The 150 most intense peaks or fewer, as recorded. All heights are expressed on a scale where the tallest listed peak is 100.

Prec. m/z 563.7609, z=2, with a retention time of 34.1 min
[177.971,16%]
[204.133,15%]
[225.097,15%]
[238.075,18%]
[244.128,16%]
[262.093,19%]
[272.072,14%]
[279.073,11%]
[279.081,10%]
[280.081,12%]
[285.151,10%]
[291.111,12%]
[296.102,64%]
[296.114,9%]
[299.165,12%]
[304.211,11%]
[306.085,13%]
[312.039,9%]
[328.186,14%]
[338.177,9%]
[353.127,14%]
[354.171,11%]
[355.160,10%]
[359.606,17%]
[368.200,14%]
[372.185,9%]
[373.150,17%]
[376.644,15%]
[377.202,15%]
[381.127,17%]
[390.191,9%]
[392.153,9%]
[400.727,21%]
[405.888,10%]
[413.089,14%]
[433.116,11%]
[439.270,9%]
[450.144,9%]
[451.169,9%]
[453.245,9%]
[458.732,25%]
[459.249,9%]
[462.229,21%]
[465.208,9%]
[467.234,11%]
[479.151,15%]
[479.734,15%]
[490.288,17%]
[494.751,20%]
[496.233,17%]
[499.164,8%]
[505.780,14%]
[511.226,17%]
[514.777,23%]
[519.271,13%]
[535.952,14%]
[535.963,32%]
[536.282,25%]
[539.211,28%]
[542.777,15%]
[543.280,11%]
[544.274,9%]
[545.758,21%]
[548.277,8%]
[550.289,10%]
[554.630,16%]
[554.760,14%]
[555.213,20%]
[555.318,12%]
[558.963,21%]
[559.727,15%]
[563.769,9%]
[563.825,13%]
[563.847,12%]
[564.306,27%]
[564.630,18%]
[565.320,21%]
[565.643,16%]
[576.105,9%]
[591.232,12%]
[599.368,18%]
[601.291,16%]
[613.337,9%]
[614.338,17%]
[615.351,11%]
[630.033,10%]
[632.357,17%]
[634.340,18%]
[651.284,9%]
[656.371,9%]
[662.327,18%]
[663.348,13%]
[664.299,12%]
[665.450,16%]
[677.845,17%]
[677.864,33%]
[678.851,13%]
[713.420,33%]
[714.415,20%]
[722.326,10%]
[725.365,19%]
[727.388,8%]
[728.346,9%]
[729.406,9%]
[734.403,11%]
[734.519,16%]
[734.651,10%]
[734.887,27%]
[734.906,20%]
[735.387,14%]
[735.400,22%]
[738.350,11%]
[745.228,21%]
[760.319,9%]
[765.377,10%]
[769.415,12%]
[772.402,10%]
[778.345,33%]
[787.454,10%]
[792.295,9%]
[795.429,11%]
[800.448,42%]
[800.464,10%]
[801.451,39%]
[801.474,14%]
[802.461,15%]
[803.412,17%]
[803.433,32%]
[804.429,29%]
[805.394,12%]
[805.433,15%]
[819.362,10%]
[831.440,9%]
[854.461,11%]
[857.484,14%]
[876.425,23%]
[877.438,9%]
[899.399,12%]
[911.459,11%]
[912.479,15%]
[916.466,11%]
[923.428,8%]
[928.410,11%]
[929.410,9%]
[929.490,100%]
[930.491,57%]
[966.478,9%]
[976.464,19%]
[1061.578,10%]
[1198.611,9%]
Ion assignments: 204.133 -> y2; 296.102 -> a2; 306.085 -> b2-H2O; 353.127 -> a3; 381.127 -> b3; 519.271 -> y5; 554.760 -> precursor-H2O++; 591.232 -> b5-NH3; 614.338 -> y6-H2O; 632.357 -> y6; 792.295 -> b7-H2O; 803.433 -> y8; 804.429 -> y8 13C; 805.433 -> y8 13C2; 966.478 -> y9
Assignment: C(+57.02)YGNISDLGK
Certainty: 0.60
Next best: something else - 0.40
Neutral mass: 1125.507 Da

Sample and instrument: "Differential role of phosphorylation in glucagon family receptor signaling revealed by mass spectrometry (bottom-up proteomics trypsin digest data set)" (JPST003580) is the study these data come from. The sample derives from Homo sapiens. Conditions of this sample: strain: FreeStyle 293-F; material: cells; treatment: biotinylated GCGR agonist; dose: 1 µM; time: 10 min. Enzyme: trypsin.